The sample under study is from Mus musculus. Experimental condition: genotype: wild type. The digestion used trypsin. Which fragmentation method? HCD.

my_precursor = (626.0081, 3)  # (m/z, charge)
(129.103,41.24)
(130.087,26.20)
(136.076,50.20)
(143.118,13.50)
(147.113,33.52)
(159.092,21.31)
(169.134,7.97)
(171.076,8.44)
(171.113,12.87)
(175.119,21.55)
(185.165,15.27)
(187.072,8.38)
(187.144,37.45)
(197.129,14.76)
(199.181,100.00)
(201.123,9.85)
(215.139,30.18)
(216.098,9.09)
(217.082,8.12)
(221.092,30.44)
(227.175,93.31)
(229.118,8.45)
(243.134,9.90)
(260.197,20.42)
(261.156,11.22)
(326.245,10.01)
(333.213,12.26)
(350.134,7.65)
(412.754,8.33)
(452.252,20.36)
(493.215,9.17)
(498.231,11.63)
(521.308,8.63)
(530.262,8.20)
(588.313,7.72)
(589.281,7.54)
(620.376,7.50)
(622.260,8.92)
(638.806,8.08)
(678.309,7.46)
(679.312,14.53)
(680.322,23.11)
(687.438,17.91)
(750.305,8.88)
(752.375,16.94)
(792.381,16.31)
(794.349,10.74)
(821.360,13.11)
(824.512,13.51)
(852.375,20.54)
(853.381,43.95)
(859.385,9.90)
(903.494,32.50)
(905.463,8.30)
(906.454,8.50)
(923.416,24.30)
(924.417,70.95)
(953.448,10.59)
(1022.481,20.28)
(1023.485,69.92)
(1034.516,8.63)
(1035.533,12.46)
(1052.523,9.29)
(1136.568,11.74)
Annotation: y1 = 147.113, y2 = 260.197, y3^2+ = 187.144, y6 = 687.438, y7^2+ = 412.754, y16^3+ = 588.313, b2 = 215.139, b9 = 953.448, b10 = 1052.523, b12^2+ = 638.806, b14^2+ = 752.375, y1-18 = 129.103, y1-17 = 130.087, b2-18 = 197.129, b10-18 = 1034.516, imm(W) = 159.092
Possible sequences:
1. LTASHGEWAVHSVQLLK - near certain
Mods: none
Molecular formula: C85H134N24O24
Precursor mass error: +1.2 ppm
Cleavages seen: 9 of 16
Source protein: Dynein axonemal assembly factor 5 (Dnaaf5, B9EJR8)
Organism: Mus musculus
Stretches of unproven order: A3-A9, V13-Q14
Likely interfering peptide: ILVAGDTMDSVK [z=2] - b2 = 227.175, b3 = 326.245, y3 = 333.213, y8 = 852.375, y9 = 923.416, y10 = 1022.481